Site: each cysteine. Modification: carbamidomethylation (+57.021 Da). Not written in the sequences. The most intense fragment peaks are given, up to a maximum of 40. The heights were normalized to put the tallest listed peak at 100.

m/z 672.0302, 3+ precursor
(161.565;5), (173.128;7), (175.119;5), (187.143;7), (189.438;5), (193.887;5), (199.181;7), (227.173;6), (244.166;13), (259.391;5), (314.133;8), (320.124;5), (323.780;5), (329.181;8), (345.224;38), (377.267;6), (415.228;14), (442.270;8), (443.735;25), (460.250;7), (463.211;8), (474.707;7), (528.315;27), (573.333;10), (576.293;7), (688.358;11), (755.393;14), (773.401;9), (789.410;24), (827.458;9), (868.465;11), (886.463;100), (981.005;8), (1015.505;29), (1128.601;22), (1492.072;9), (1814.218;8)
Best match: ETTISQLLIEPTDLDIGR (confidence 99%)
Modifications: none | Chemical formula: C87H148N22O32 | Monoisotopic mass: 2013.0630 Da | Intensity explained: 60% | Stretches of unproven order: E1-L7, I16-G17
Fragment ions: y1 (175.119), LL-CO internal (199.181), LL internal (227.173), b3-H2O (314.133), ISQ internal (329.181), y3 (345.224), y8^2 (443.735), y4 (460.250), y5 (573.333), y6 (688.358), b7-H2O (755.393), b7 (773.401), y7 (789.410), y8 (886.463), y9 (1015.505)

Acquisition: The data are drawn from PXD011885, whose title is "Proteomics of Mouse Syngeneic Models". Sample species: Mus musculus. Ten commonly used mouse syngeneic tumor models were characterised by proteomics, alongside genomics and transcriptomics, to compare them with human tumors for immuno-oncology model selection. Cells grown in vitro and tumors grown in immunocompetent strain-matched mice were split into membrane-enriched and soluble fractions. These runs are membrane fractions, one per model. Experimental condition: strain: LLCsr; tumor type: lung cancer; extract: membrane-enriched fraction. Protease: trypsin. MS instrument: Q Exactive | fragmentation: HCD.